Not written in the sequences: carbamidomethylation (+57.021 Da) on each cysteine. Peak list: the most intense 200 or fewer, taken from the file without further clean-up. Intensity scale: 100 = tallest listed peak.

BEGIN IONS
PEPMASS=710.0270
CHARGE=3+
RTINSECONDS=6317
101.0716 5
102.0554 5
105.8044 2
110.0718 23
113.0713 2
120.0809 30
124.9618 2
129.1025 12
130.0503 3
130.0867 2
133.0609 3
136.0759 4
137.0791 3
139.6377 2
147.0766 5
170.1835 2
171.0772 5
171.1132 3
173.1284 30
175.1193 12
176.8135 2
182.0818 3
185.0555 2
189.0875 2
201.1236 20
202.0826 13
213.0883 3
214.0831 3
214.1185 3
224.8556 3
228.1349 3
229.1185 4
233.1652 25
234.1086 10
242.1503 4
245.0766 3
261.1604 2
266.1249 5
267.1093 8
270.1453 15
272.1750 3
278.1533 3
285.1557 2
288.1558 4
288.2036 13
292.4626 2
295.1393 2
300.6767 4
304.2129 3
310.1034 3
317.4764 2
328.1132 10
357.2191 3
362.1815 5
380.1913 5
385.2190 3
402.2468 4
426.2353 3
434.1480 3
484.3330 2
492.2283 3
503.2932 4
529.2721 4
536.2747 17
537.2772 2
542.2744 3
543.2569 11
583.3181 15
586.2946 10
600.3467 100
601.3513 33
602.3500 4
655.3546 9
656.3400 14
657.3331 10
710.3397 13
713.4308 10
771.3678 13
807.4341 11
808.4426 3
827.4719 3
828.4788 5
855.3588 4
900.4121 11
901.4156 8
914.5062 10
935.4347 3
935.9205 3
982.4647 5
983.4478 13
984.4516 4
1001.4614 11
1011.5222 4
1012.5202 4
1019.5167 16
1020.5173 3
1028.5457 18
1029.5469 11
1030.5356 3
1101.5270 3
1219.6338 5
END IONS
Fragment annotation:
ion	m/z
y1 +R	175.12
y2 +L	288.20
y3 +N	402.25
y4 +T	503.29
y5 +P	600.35
y5++	300.68
y6 +I	713.43
y6++	357.22
y7 +N	827.47
y8 +S	914.51
y9 +N	1028.55
b2 +HQ[Deamidated]	267.11
b3 +L	380.19
b4 +Y	543.26
b5 +I	656.34
b6 +D	771.37
b7 +E	900.41
b8 +T	1001.46
y3-NH3	385.22
y5-NH3	583.32
y9-NH3	1011.52
b3-H2O	362.18
b8-H2O	983.45
b8-H2O++	492.23
internal-TV-CO	173.13
internal-TV	201.12
internal-NS	202.08
internal-VN	214.12
internal-NI	228.13
internal-ID	229.12
internal-DE	245.08
internal-NIPT	426.24
imm E	102.06
imm H	110.07
imm Y	136.08
y5 13C	601.35
y5 13C2	602.35
b7 13C	901.42
b8-H2O 13C	984.45
y9-NH3 13C	1012.52
y9 13C	1029.55
Best hit: HQ[Deamidated]LYIDETVNSNIPTNLR
Estimated confidence: 98%
PTMs: deamidation on Q2
Formula: C92H146N26O32
Calculated mass: 2127.0596 Da
Precursor error: -0.2 ppm
Matched intensity: 59%
Cleavages seen: 16 of 17
Protein match: Fibrinogen beta chain (FGB, P02675)
Species: Homo sapiens
Residues the ladder does not order: H1-Q2

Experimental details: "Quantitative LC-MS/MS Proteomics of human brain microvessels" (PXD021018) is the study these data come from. Organism of origin: Homo sapiens. Sample details: material: brain microvessels; extract: tryptic peptides (FASP). Protease for the digest: trypsin. Acquisition details: instrument Q Exactive HF, fragmentation HCD.